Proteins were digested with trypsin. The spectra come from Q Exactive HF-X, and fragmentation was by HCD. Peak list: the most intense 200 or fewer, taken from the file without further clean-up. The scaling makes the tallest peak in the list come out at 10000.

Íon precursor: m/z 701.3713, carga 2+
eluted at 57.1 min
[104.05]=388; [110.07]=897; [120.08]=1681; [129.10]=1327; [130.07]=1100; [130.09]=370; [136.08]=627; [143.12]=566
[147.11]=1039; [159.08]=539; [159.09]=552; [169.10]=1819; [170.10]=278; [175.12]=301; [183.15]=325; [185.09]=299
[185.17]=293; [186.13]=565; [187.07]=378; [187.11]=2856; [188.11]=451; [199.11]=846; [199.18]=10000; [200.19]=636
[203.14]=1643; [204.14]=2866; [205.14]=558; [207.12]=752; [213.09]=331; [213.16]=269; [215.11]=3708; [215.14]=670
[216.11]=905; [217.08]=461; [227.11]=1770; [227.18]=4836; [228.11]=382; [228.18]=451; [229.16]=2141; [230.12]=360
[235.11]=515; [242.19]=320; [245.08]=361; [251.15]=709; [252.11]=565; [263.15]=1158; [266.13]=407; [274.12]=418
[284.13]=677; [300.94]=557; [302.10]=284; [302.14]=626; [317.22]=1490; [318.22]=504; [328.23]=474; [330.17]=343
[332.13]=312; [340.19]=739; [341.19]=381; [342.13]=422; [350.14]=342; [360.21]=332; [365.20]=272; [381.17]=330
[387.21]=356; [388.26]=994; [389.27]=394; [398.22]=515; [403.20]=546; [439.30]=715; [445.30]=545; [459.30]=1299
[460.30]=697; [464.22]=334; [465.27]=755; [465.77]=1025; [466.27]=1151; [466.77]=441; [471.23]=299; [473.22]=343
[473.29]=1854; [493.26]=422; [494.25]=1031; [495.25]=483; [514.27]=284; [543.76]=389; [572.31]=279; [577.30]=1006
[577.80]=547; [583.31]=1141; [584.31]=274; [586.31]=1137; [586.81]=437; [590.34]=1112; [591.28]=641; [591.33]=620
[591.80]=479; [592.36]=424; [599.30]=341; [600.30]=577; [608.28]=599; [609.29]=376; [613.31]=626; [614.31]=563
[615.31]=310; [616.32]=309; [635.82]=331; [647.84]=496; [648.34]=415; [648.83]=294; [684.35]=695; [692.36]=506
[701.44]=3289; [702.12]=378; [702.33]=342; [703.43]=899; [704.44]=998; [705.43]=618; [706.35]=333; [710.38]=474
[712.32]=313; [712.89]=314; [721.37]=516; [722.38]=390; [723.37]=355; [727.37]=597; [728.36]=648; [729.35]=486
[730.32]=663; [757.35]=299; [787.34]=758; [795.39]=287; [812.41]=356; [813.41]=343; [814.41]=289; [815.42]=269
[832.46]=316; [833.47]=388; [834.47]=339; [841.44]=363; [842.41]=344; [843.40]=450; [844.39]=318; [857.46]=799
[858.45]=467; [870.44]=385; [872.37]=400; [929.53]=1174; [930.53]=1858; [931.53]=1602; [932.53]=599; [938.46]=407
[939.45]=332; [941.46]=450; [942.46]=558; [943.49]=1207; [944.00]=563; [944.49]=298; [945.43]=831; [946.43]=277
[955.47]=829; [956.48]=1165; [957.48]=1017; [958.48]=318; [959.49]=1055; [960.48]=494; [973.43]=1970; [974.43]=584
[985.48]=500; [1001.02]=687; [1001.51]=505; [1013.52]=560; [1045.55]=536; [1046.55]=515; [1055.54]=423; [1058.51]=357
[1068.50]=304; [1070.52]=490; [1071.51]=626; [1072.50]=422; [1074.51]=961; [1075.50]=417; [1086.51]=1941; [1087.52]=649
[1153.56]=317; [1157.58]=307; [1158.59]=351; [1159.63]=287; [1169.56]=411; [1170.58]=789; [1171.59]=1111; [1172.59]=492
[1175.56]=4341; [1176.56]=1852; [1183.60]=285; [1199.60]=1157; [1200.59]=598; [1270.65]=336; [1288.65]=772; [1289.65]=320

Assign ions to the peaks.
| m/z | ion |
|---|---|
| 110.07 | Imm-H |
| 120.08 | Imm-F |
| 159.09 | Imm-W |
| 199.18 | a2 |
| 200.19 | a2 isotope |
| 203.14 | y2 |
| 227.18 | b2 |
| 228.18 | b2 isotope |
| 328.23 | b3 |
| 330.17 | internal LTD |
| 381.17 | internal HGW |
| 572.31 | b5-H2O |
| 583.31 | y5 |
| 584.31 | y5 isotope |
| 600.30 | b10++ |
| 635.82 | y11-H2O++ |
| 647.84 | b11-H2O++ |
| 648.34 | b11-H2O++ isotope |
| 684.35 | y6 |
| 692.36 | precursor-H2O++ |
| 795.39 | y7-NH3 |
| 812.41 | y7 |
| 813.41 | y7 isotope |
| 814.41 | y7 2nd isotope |
| 815.42 | y7 3rd isotope |
| 942.46 | y8-NH3 |
| 959.49 | y8 |
| 960.48 | y8 isotope |
| 1013.52 | b9 |
| 1074.51 | y9 |
| 1175.56 | y10 |
| 1176.56 | y10 isotope |
| 1199.60 | b10 |
| 1200.59 | b10 isotope |
| 1288.65 | y11 |
| 1289.65 | y11 isotope |

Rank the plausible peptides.
1. ILTDFQTHGWLA [0.99]
Probably mixed in: VDSFLNHQIDPELMAAIGK, 3+, precursor 700.03. Ions: y1 147.11, y2 204.14, b2 215.11, b3 302.14, y3 317.22, y4 388.26, y5 459.30, y6 590.34, y9 929.53, b8 941.46, b10 1169.56